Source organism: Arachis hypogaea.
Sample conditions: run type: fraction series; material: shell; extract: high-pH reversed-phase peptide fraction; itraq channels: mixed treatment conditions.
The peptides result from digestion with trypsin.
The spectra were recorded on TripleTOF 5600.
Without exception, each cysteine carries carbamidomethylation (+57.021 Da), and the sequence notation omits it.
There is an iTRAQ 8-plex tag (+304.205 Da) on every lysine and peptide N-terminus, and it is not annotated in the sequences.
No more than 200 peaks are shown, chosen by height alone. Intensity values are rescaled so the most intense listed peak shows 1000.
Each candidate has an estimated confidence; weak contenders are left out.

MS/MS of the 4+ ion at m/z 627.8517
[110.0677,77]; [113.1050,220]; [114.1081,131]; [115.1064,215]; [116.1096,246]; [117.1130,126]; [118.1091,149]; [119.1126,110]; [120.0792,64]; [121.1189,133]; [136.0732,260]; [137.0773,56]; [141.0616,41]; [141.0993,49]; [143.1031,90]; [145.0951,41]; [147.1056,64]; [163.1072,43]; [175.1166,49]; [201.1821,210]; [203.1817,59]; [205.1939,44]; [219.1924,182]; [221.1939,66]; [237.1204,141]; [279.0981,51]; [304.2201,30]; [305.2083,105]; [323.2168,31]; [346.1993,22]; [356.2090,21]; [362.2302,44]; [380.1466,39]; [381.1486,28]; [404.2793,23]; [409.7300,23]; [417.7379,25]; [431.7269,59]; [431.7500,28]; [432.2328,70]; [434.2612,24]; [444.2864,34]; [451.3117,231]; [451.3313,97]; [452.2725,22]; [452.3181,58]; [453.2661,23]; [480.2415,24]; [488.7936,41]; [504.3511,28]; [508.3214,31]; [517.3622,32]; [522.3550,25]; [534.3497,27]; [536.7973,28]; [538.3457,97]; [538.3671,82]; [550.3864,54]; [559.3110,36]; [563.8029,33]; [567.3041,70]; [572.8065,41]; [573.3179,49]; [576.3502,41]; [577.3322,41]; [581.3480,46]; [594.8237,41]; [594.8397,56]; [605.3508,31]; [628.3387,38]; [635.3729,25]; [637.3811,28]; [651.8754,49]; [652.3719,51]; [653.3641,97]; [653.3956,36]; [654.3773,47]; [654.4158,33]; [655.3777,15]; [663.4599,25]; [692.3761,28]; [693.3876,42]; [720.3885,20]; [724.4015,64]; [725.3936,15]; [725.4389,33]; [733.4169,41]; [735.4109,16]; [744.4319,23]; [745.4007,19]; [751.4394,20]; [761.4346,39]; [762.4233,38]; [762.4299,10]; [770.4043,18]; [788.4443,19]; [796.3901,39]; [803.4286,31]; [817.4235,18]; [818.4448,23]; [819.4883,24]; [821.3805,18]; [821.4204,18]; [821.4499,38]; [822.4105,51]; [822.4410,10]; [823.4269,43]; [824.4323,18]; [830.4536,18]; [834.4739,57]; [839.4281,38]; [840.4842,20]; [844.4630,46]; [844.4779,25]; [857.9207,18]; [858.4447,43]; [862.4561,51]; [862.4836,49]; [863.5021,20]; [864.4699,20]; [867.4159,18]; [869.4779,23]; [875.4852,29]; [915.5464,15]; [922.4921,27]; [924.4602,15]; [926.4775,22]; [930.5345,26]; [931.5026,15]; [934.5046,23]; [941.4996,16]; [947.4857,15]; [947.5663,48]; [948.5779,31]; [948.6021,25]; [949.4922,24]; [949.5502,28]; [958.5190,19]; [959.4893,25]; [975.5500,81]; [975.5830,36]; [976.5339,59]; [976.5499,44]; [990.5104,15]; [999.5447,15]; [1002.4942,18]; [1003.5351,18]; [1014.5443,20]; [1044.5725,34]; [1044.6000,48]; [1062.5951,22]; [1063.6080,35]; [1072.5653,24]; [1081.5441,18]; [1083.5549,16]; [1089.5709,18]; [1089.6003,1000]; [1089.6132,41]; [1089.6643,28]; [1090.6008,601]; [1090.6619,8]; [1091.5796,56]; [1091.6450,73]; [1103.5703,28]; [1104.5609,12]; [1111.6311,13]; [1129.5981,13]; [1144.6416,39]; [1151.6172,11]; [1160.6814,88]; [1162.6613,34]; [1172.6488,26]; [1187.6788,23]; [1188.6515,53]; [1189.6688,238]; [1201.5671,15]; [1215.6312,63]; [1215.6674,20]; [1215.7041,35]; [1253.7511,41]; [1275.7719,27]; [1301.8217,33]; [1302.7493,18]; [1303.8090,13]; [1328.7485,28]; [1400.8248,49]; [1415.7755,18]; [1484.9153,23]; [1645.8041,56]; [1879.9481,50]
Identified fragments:
mz,ion
113.1050,reporter
114.1081,reporter
115.1064,reporter
116.1096,reporter
117.1130,reporter
118.1091,reporter
119.1126,reporter
121.1189,reporter
362.2302,b1
451.3117,y1
452.3181,y1 iso1
550.3864,y2
563.8029,b8-H2O++
572.8065,b8++
663.4599,y3
724.4015,y11-H2O++
733.4169,y11++
744.4319,b4
823.4269,b13++
857.9207,b14-H2O++
858.4447,b5-NH3
875.4852,b5
922.4921,y15-H2O++
931.5026,y15++
1162.6613,y8-H2O
1215.6312,b9
1328.7485,b10
1415.7755,b11
1645.8041,b13
Top candidate: GERPMPATALSDDSILVK, 90%
PTMs: only the fixed ones
Monoisotopic mass: 2507.3879 Da
Mass error: -4.1 ppm
Matched intensity: 22%
Bond coverage: 13 of 17
From protein: Protein SIEVE ELEMENT OCCLUSION B (Ahy_B06g084952, A0A444YT61)
Taxon: Arachis hypogaea
Residues the ladder does not order: E2-R3, P6-A7, S14-I15